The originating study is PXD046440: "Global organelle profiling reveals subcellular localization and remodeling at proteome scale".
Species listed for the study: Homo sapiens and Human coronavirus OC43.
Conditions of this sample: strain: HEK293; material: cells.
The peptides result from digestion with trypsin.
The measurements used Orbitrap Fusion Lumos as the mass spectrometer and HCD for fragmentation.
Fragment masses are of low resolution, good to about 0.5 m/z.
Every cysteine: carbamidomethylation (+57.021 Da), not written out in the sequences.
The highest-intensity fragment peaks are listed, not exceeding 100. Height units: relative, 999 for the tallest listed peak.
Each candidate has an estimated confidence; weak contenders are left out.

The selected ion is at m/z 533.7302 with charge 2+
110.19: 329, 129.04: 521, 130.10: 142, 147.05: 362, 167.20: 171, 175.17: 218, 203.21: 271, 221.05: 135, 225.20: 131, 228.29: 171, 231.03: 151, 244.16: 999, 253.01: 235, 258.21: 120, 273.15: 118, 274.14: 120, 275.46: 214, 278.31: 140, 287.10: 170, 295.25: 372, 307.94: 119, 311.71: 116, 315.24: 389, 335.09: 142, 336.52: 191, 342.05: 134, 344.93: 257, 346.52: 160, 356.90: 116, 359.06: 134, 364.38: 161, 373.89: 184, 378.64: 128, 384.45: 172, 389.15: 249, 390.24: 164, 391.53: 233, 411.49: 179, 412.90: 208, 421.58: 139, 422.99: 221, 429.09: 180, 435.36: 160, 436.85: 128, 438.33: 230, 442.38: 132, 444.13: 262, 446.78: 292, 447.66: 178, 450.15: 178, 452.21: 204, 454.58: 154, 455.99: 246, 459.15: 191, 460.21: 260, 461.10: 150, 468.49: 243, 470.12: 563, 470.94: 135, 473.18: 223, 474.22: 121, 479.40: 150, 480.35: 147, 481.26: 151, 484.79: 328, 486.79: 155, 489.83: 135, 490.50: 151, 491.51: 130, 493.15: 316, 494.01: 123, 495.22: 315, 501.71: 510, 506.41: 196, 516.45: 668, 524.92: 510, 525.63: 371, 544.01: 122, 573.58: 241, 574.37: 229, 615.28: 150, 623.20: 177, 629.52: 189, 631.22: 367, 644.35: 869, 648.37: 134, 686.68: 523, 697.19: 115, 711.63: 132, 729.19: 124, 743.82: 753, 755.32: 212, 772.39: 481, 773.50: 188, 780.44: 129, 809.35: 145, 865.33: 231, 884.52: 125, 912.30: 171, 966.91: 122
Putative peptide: M(+15.99)M(+15.99)QAEEAPK (confident, 99%)
Molecular formula: C42H71N11O17S2; Intensity explained: 20%; Protein: Calcium-transporting ATPase type 2C member 1 (ATP2C1, P98194); Position in protein: 247-255; Protein's organism: Homo sapiens; Order not fixed by the main ion series: A4-E5
Explained peaks:
129.04,y1-H2O
147.05,y1
244.16,y2
315.24,y3
524.92,parent-H2O²⁺
623.20,b5
644.35,y6
755.32,y7-NH3
772.39,y7
773.50,y7 isotope